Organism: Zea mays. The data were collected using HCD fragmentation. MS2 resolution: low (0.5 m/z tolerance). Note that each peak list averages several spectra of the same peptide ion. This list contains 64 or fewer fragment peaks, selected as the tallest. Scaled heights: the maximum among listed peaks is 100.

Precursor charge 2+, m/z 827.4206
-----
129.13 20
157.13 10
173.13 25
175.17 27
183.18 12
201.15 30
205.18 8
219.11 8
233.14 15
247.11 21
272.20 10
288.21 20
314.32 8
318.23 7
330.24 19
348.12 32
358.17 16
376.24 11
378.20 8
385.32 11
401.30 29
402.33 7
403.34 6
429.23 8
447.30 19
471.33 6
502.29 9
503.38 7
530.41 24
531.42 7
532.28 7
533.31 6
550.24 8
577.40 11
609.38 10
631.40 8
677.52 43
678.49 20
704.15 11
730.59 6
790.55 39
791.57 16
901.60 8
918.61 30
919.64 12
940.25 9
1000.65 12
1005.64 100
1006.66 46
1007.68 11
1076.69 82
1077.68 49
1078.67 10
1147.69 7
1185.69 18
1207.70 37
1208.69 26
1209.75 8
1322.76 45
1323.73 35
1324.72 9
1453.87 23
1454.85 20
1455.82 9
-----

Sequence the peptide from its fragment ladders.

Precursor (2+) at m/z 827.4206: neutral mass 1652.827 Da.

We read the y series from the C-terminus, starting from water plus a proton (19.018):
y1 175.17: +156.15 = R
y2 288.21: +113.04 = L/I
y3 401.30: +113.09 = L/I
y4 530.41: +129.11 = E
y5 677.52: +147.11 = F
y6 790.55: +113.03 = L/I
y7 918.61: +128.06 = K/Q
y8 1005.64: +87.03 = S
y9 1076.69: +71.05 = A
y10 1207.70: +131.01 = M
y11 1322.76: +115.06 = D
y12 1453.87: +131.11 = M
Mass difference, last y ion to MH+: 199.96 = a gap (could be A + E, or C + P, or L/I + S, or T + V, in either order)

Here is the b series, read from the N-terminus and starting from a proton (1.007):
b2 201.15: +200.14 = a gap (could be A + E, or C + P, or L/I + S, or T + V, in either order)
b4 447.30: +246.15 = a gap (could be D + M, or F + V, or M(+15.99) + V, in either order)

From these steps alone: (200.14 Da)MDMAS(K/Q)LFELLR. Read L as L or I.

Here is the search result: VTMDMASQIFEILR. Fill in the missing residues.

- VT: calculated 200.116, observed 200.14
Its calculated mass is 1652.827 Da, and the precursor gives 1652.827.

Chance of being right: 99%
Peaks accounted for: [(175.17, "y1"), (288.21, "y2"), (401.30, "y3"), (530.41, "y4"), (677.52, "y5"), (790.55, "y6"), (918.61, "y7"), (1005.64, "y8"), (1076.69, "y9"), (1207.70, "y10"), (1322.76, "y11"), (1453.87, "y12"), (201.15, "b2"), (447.30, "b4"), (157.13, "y1-H2O"), (901.60, "y7-NH3"), (183.18, "b2-H2O"), (314.32, "b3-H2O"), (429.23, "b4-H2O"), (631.40, "b6-H2O"), (173.13, "a2"), (550.24, "a5"), (402.33, "y3 isotope"), (531.42, "y4 isotope"), (678.49, "y5 isotope"), (791.57, "y6 isotope"), (919.64, "y7 isotope"), (1006.66, "y8 isotope"), (1077.68, "y9 isotope"), (1208.69, "y10 isotope"), (1323.73, "y11 isotope"), (1454.85, "y12 isotope")]